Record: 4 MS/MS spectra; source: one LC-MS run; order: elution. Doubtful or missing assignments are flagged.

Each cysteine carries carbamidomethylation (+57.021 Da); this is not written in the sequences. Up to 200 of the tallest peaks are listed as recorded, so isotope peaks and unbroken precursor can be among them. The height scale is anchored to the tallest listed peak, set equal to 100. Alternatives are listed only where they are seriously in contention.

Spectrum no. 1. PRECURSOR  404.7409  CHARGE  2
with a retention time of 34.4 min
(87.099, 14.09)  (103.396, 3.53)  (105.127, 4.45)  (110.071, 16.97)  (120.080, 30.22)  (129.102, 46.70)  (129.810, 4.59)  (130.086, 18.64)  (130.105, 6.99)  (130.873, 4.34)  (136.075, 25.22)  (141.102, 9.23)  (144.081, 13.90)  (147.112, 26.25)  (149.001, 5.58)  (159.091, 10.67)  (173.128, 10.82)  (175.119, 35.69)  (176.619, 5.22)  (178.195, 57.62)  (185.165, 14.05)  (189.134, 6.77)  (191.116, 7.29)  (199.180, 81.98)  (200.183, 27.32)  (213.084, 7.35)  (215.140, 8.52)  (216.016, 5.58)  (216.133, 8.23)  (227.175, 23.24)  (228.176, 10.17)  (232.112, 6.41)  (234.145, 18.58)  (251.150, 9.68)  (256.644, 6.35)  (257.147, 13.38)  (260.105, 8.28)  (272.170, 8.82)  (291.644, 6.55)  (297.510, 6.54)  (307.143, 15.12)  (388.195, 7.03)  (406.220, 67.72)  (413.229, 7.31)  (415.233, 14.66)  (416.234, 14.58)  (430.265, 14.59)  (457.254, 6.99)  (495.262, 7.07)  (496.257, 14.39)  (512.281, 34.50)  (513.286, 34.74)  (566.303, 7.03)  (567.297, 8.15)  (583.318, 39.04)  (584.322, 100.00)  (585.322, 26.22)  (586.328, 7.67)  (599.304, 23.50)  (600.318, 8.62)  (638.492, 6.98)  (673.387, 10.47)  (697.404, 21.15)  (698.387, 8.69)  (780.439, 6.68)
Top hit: unidentified

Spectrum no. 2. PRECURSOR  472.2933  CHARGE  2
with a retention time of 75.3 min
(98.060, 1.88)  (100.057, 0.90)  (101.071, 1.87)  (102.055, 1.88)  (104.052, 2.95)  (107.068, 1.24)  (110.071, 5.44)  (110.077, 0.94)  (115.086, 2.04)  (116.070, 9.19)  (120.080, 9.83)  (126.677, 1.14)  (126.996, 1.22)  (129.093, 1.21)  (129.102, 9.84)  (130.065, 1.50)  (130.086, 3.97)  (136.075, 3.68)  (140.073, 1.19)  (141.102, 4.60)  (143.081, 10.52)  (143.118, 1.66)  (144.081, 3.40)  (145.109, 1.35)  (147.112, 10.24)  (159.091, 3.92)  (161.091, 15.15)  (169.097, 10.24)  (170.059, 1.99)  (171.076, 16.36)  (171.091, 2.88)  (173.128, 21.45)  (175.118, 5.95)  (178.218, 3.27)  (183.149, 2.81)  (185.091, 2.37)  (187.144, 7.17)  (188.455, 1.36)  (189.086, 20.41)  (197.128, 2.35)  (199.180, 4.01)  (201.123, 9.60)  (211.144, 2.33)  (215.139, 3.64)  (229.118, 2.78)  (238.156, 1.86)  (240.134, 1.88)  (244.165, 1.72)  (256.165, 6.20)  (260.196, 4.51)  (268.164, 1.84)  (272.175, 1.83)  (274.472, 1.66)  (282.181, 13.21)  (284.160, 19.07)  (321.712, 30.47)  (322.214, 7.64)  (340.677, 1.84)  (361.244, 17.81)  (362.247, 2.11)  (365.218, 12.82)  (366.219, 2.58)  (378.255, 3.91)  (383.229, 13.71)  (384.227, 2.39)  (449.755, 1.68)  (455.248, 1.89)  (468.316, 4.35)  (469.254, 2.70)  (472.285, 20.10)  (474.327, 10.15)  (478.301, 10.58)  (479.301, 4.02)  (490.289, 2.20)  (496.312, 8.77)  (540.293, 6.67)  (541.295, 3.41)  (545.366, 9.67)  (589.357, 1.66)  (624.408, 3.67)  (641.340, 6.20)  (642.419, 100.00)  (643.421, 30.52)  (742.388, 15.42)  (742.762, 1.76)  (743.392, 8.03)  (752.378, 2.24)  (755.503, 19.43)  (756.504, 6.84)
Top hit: AGLLLDTIK
Match confidence: fair
Peak assignments: 101.071: a2 | 129.102: y1-H2O | 130.086: y1-NH3 | 147.112: y1 | 260.196: y2 | 361.244: y3 | 362.247: y3 isotope | 468.316: b5 | 589.357: y5

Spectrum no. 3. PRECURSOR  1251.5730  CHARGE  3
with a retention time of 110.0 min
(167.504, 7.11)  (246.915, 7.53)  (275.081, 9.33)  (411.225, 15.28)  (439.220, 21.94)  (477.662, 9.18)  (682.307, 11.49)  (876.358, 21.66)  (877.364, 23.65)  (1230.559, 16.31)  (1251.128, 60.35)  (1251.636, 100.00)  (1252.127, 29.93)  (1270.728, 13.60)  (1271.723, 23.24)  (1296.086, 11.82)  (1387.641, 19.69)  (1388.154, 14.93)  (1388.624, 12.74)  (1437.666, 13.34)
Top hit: no peptide assigned

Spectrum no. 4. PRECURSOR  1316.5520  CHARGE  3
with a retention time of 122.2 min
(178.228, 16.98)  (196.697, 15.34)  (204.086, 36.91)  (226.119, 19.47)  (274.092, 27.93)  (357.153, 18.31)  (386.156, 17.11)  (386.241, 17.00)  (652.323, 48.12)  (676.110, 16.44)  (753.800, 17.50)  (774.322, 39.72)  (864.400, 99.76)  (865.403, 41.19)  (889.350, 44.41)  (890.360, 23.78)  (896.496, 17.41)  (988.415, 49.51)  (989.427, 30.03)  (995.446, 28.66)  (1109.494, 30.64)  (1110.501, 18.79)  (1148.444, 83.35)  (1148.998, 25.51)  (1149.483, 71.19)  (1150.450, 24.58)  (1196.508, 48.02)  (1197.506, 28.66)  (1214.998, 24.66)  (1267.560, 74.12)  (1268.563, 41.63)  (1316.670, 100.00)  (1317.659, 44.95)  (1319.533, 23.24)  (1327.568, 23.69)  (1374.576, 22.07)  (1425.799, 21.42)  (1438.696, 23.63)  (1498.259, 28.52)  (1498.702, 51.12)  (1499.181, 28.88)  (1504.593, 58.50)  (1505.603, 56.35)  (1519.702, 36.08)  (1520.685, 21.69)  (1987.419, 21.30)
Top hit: not identified

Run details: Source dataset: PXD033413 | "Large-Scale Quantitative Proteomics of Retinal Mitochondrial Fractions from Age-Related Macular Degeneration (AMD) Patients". The sample is from Homo sapiens. Experimental condition: material: retinal pigment epithelium, organelle-enriched fraction; clinical group: early AMD (Minnesota Grading System stage 2). Proteins were cut into peptides with trypsin. What were the spectra measured on? Orbitrap Fusion Lumos.